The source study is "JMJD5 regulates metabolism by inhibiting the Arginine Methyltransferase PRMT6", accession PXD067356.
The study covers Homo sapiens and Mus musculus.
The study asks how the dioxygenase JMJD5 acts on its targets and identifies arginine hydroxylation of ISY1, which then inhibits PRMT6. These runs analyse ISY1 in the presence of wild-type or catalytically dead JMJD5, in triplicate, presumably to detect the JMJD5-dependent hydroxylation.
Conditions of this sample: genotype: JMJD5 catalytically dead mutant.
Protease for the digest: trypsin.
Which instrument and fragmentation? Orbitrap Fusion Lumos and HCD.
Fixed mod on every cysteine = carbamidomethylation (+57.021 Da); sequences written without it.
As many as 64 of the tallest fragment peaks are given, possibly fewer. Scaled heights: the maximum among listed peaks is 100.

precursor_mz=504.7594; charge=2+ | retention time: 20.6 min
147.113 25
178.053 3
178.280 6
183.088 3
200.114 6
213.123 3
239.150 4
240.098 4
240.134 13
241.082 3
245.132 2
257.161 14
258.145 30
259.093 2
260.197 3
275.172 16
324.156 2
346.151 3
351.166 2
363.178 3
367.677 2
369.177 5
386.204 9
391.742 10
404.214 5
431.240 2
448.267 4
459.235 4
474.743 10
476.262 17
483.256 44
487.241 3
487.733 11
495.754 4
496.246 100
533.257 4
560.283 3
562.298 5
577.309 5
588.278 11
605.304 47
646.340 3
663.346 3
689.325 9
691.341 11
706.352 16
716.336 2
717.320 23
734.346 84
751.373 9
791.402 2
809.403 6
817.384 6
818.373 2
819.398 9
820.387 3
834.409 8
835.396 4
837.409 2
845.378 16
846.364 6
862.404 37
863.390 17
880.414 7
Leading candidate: (carb)-RYLEEQK [0.90]
Mods: carbamylation on the N-terminus; Calculated mass: 1007.5036 Da; Precursor error: +0.6 ppm; Matched intensity: 69%; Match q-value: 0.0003; Measured neutral mass: 1007.504 Da; Residues the ladder does not order: none
Peak annotations: 496.246 = precursor-NH3++, 734.346 = b(5), 605.304 = b(4), 862.404 = b(6), 258.145 = y(2)-NH3, 147.113 = y(1), 717.320 = b(5)-NH3, 476.262 = b(3), 706.352 = a(5), 275.172 = y(2), 845.378 = b(6)-NH3, 257.161 = y(2)-H2O, 588.278 = b(4)-NH3, 386.204 = y(3)-H2O, 834.409 = a(6), 809.403 = y(6), 200.114 = b(1), 577.309 = a(4), 404.214 = y(3), 495.754 = precursor-H2O++, 533.257 = y(4), 448.267 = a(3), 459.235 = b(3)-NH3, 363.178 = b(2), 646.340 = y(5), 346.151 = b(2)-NH3, 241.082 = internal EE-H2O, 367.677 = b(5)++, 259.093 = internal EE, 716.336 = b(5)-H2O